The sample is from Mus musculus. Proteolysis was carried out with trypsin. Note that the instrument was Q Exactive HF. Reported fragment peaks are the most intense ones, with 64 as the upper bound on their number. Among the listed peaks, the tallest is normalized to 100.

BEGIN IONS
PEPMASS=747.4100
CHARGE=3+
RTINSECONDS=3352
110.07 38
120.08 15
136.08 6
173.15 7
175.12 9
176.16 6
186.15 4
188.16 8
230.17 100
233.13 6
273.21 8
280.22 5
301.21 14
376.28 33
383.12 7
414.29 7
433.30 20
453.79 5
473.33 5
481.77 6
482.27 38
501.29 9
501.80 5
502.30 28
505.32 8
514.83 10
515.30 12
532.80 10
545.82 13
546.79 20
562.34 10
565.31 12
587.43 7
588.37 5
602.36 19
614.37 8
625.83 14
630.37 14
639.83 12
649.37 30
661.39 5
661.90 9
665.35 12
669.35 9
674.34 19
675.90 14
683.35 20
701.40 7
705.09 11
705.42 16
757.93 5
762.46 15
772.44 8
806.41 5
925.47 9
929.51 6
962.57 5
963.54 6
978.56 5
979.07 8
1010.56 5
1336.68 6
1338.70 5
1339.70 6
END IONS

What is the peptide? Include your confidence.
1) [+229.1629]-TK[+229.1629]C[+57.0215]DEWSIISEGK[+229.1629] (0.90)

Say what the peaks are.
230.17: intact tag, 376.28: y1+, 433.30: y2+, 482.27: b4++, 546.79: b5++, 562.34: y3+, 639.83: b6++, 649.37: y4+, 674.34: b7-H2O++, 683.35: b7++, 762.46: y5+, 962.57: y7+, 963.54: b4+

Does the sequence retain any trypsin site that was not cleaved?
After K2; 1 in total.

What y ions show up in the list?
y1, y2, y3, y4, y5 and y7.

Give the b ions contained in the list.
b4, b5, b6 and b7.

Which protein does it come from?
Serotransferrin (Tf, Q921I1), residues 371 to 383; number of other genes with the same peptide: 1.